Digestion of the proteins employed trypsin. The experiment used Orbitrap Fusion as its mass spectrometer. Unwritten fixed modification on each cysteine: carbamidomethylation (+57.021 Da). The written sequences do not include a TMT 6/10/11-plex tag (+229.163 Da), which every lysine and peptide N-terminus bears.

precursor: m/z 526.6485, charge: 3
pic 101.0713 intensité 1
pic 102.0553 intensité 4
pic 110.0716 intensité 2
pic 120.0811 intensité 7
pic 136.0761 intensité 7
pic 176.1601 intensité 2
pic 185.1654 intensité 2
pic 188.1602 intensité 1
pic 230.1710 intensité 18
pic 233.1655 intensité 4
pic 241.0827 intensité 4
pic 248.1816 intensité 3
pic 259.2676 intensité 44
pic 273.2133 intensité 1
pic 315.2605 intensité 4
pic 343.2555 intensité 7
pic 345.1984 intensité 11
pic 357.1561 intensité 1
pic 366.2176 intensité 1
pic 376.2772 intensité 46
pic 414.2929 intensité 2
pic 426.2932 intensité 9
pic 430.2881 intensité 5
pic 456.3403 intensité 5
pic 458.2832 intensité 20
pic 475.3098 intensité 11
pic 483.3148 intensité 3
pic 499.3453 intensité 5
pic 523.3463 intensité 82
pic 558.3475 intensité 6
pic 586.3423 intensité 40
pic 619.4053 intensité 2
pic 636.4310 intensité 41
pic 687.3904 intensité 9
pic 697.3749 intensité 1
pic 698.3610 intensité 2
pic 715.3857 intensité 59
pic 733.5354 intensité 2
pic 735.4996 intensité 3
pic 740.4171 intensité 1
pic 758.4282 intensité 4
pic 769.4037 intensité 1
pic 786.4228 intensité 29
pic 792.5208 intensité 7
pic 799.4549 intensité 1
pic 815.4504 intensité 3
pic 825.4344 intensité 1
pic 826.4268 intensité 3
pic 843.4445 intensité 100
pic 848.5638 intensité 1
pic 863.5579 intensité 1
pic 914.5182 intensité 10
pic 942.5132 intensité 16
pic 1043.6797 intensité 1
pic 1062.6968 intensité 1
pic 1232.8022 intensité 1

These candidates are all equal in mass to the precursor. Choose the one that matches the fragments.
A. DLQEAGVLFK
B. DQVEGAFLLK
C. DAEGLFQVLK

Result: A, DLQEAGVLFK. In terms of matched b and y ions, the counts are 13 for A, 2 for B and 4 for C.

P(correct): 0.99
Peak labels: 376.2772 y(1) | 523.3463 y(2) | 636.4310 y(3) | 735.4996 y(4) | 792.5208 y(5) | 863.5579 y(6) | 345.1984 b(1) | 458.2832 b(2) | 586.3423 b(3) | 715.3857 b(4) | 786.4228 b(5) | 843.4445 b(6) | 942.5132 b(7) | 619.4053 y(3)-NH3 | 697.3749 b(4)-H2O | 698.3610 b(4)-NH3 | 769.4037 b(5)-NH3 | 825.4344 b(6)-H2O | 430.2881 a(2) | 558.3475 a(3) | 687.3904 a(4) | 758.4282 a(5) | 815.4504 a(6) | 914.5182 a(7) | 101.0713 Imm-Q | 102.0553 Imm-E | 120.0811 Imm-F | 230.1710 cleaved tag